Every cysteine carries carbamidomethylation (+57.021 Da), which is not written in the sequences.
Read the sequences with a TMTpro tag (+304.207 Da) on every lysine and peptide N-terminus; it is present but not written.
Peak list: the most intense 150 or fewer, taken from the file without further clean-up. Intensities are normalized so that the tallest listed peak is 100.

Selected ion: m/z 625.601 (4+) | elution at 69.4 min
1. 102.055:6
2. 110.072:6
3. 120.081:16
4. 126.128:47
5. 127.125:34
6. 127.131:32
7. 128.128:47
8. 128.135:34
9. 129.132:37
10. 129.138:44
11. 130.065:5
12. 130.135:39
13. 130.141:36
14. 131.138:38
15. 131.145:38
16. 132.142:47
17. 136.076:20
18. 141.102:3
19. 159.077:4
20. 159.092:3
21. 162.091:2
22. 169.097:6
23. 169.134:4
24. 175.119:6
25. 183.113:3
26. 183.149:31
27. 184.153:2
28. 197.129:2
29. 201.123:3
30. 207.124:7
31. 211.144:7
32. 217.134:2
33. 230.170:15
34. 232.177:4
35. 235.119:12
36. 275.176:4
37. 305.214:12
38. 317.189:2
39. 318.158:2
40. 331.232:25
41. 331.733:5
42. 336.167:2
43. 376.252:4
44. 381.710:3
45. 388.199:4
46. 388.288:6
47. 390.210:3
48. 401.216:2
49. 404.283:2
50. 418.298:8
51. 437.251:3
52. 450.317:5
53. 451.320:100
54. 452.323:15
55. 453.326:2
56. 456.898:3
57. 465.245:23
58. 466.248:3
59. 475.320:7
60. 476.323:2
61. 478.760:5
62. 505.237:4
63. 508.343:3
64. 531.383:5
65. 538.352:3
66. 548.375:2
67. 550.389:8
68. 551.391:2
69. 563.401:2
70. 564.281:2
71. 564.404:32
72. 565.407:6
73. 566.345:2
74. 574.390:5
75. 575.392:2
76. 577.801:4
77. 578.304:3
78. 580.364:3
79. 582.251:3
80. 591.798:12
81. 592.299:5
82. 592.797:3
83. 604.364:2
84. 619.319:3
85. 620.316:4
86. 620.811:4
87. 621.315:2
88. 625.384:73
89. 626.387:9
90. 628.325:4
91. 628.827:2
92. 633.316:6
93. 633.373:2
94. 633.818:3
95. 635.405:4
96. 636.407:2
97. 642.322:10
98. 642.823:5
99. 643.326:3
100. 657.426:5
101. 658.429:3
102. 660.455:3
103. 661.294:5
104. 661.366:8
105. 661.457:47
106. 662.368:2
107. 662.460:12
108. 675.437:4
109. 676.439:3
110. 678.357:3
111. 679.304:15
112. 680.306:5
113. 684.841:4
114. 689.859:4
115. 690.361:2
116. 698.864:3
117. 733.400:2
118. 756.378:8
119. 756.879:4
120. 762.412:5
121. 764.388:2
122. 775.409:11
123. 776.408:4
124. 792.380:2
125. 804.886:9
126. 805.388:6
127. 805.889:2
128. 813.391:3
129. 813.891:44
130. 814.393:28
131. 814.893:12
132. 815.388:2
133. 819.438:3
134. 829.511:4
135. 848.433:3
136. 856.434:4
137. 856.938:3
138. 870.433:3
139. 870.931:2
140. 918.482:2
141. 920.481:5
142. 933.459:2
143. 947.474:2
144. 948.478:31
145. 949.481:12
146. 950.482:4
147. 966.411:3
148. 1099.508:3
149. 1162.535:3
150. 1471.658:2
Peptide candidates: {"CPVTGEPHTLDDIVPIK": 0.99}
Modified residues: only the fixed ones
Elemental formula: C99[13C]14H185N23[15N]4O33S
Calculated mass: 2498.3700 Da
Intensity explained: 74%
Cleavages seen: 14 of 16
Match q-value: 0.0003
Neutral mass: 2498.375 Da
Explained peaks: y_1 +K at 451.320, y_2 +I at 564.404, y_3 +P at 661.457, y_3^2+ at 331.232, b_1 +C at 465.245, b_3 +PV at 661.366, b_4 +T at 762.412, b_5 +G at 819.438, b_6 +E at 948.478, b_8^2+ +PH at 591.798, b_9^2+ +T at 642.322, b_10^2+ +L at 698.864, b_11^2+ +D at 756.378, b_12^2+ +D at 813.891, b_13^2+ +I at 870.433, b_9-H2O^2+ at 633.316, b_10-H2O^2+ at 689.859, b_12-H2O^2+ at 804.886, a_1 at 437.251, a_3 at 633.373, a_6 at 920.481, int. TG at 159.077, int. PV-CO at 169.134, int. VT-H2O at 183.113, int. PI-CO at 183.149, int. PV at 197.129, int. VT at 201.123, int. PH-CO at 207.124, int. PI at 211.144, int. PH at 235.119, int. PHT-H2O at 318.158, int. PHT at 336.167, int. PHTLD at 564.281, int. PHTLDD at 679.304, E immonium at 102.055, H immonium at 110.072, whole tag at 305.214, reporter ion at 126.128, reporter ion at 127.125, reporter ion at 127.131, reporter ion at 128.128, reporter ion at 128.135, reporter ion at 129.132, reporter ion at 129.138, reporter ion at 130.135, reporter ion at 130.141, reporter ion at 131.138, reporter ion at 131.145, reporter ion at 132.142, int. PI-CO isotope at 184.153, y_3^2+ isotope at 331.733, y_1 isotope at 452.323, y_1 2nd isotope at 453.326, b_1 isotope at 466.248, y_2 isotope at 565.407, b_8^2+ isotope at 592.299, b_8^2+ 2nd isotope at 592.797, b_9-H2O^2+ isotope at 633.818, b_9^2+ isotope at 642.823, b_9^2+ 2nd isotope at 643.326, b_3 isotope at 662.368, y_3 isotope at 662.460, int. PHTLDD isotope at 680.306, b_10-H2O^2+ isotope at 690.361, b_11^2+ isotope at 756.879, b_12-H2O^2+ isotope at 805.388, b_12-H2O^2+ 2nd isotope at 805.889, b_12^2+ isotope at 814.393, b_12^2+ 2nd isotope at 814.893, b_12^2+ 3rd isotope at 815.388, b_13^2+ isotope at 870.931, b_6 isotope at 949.481, b_6 2nd isotope at 950.482

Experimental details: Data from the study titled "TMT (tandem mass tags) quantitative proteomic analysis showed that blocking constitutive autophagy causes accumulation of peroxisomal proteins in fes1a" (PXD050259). Source organism: Arabidopsis thaliana. Sample details: material: seedlings; medium: MS solid medium. Cleaved with trypsin. These are HCD spectra acquired on Q Exactive HF.